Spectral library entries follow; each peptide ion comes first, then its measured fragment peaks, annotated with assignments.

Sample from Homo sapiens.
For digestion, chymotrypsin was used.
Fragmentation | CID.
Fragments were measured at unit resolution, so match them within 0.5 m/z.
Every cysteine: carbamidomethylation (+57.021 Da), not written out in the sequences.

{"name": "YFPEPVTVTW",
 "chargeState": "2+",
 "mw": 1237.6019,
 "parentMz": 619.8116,
 "moz": [1051.68,1050.42,1036.54,1035.59,1034.52,1016.46,989.44,951.55,938.37,934.48,933.49,929.50,928.43,915.37,910.30,863.10,836.90,835.38,834.41,832.57,830.27,817.36,816.46,807.34,798.80,795.24,790.50,772.70,771.17,754.07,742.43,738.26,734.39,733.33,717.63,714.37,712.55,706.40,703.40,702.37,698.32,692.93,682.10,679.26,667.38,665.62,649.96,623.36,614.45,610.93,608.36,605.35,602.22,601.47,583.63,580.40,570.21,566.13,560.93,554.17,540.08,538.29,537.22,533.02,528.08,525.97,517.96,514.23,509.46,507.32,506.27,497.20,489.35,488.34,480.63,464.78,456.59,455.50,423.37,406.22,405.21,387.19,374.22,324.14,312.24,311.16,307.28,306.15,302.34,288.02,283.21,261.14,260.13,245.01,228.12,227.14,206.10,205.10,201.20,188.06],
 "intensity": [19,17,15,147,470,37,15,14,17,279,854,68,176,22,31,16,32,219,938,14,25,28,54,13,16,16,24,17,29,29,15,24,119,790,28,20,15,14,300,999,32,24,16,15,24,42,18,13,14,60,25,21,69,69,27,18,23,17,24,20,13,98,675,16,16,42,88,18,24,146,659,13,34,71,19,16,13,56,14,63,674,67,14,14,13,126,80,687,39,15,62,12,16,23,12,72,26,264,25,120],
 "annotation": ["","","","b9 M+1","b9","b9-H2O","","","","b8 M+1","b8","y8 M+1","y8","b8-H2O","","","","b7 M+1","b7","","","b7-H2O M+1","b7-H2O","","","","","","","","","","b6 M+1","b6","","","","","y6 M+1","y6","","","","","","","","","","precursor-H2O²⁺","","y5","","","","","","","","","","b4 M+1","b4","","","","","","","y4 M+1","y4","","","y4-H2O","","","","","","y3 M+1","y3","y3-H2O","","","","b2","","y2","","","a2","","","","","","","y1","","y1-NH3"]}
Estimated confidence: firm, 99%

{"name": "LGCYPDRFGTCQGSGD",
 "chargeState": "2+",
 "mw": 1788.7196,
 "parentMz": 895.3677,
 "moz": [1459.70,1455.64,1421.65,1327.63,1297.66,1296.49,1278.46,1246.79,1199.48,1167.55,1154.94,1125.47,1106.52,1090.92,1085.58,1084.43,1078.70,1066.54,1054.17,1010.58,1009.48,1006.54,986.67,970.64,934.49,928.37,887.09,886.44,880.72,879.76,878.46,877.42,873.94,867.26,866.00,863.23,862.43,860.07,859.13,855.39,853.49,851.60,846.20,840.73,839.14,837.87,834.85,833.55,829.85,828.69,820.08,818.56,814.85,813.26,811.35,810.51,808.81,807.23,806.31,805.21,802.32,801.52,800.46,797.27,793.40,791.51,789.48,786.51,784.80,781.24,779.45,770.41,765.06,759.37,757.84,748.65,743.32,735.74,734.91,731.24,730.05,728.57,718.45,706.22,705.29,704.68,703.39,696.29,688.31,677.61,673.83,672.61,670.20,651.85,648.66,626.23,623.07,466.29,463.27,331.09],
 "intensity": [106,71,54,139,164,999,76,66,74,143,148,69,75,87,95,150,74,90,54,203,293,148,61,60,60,132,76,256,150,90,70,565,120,174,74,80,220,110,130,70,105,242,132,101,54,72,107,141,162,186,275,87,60,85,70,108,110,55,94,94,102,84,120,78,78,327,61,122,72,203,72,85,80,63,68,80,84,78,148,58,130,242,73,137,94,67,149,94,146,72,85,93,78,90,62,55,91,63,106,156],
 "annotation": ["y13","b12","","b11","y12 M+1","y12","y12-H2O","","y11","b10","","","","","y10 M+1","y10","","b9","","b8 M+1","b8","","","","","y9","","precursor-H2O²⁺","","","","","","","","","b7","","","","","","","","","","","","","","","","","","","y14²⁺","","","","","","","","","","b14-H2O²⁺","","","","y8","","","","","","","","","","","","","","b6 or y7-H2O","","","","","b6-H2O","","","","","","y12²⁺","","y6","a4","y5","b3"]}
Estimated confidence: firm, 99%